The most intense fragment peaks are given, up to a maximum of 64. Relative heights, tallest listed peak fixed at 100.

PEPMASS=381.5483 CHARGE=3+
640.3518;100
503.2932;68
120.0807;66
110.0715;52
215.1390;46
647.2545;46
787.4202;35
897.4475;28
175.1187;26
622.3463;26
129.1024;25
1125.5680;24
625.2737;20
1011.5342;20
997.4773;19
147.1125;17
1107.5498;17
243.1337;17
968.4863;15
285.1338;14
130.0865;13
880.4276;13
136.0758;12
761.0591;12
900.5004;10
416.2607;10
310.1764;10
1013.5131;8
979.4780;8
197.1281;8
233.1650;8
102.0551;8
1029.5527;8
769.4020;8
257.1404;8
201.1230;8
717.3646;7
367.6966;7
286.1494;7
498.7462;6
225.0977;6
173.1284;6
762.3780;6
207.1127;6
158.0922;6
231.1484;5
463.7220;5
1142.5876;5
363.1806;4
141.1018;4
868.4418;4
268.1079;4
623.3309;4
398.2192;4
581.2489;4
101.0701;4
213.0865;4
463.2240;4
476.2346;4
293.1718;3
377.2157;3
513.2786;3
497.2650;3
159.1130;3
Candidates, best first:
1. LELFHSIQR 0.99
Modifications: none; Precursor error: -1.2 ppm; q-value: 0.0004; From protein: Islet cell autoantigen 1 (Ica1, P97411); Protein positions: 59-67; Protein's organism: Mus musculus; Measured neutral mass: 1141.623 Da; Order taken from the database: I7-Q8
Ions assigned: 175.1187 [y1] | 416.2607 [y3] | 787.4202 [y6] | 900.5004 [y7] | 1029.5527 [y8] | 243.1337 [b2] | 503.2932 [b4] | 640.3518 [b5] | 158.0922 [y1-NH3] | 286.1494 [y2-NH3] | 623.3309 [y5-NH3] | 769.4020 [y6-H2O] | 1011.5342 [y8-H2O] | 215.1390 [a2] | 173.1284 [internal SI-CO] | 201.1230 [internal SI] | 225.0977 [internal HS] | 257.1404 [internal FH-CO] | 285.1338 [internal FH] | 398.2192 [internal LFH] | 101.0701 [imm Q] | 102.0551 [imm E] | 110.0715 [imm H] | 120.0807 [imm F]

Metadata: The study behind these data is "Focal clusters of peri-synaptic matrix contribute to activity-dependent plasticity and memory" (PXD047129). Taxonomy: Mus musculus. Digest: trypsin. Spectra were acquired on Q Exactive HF.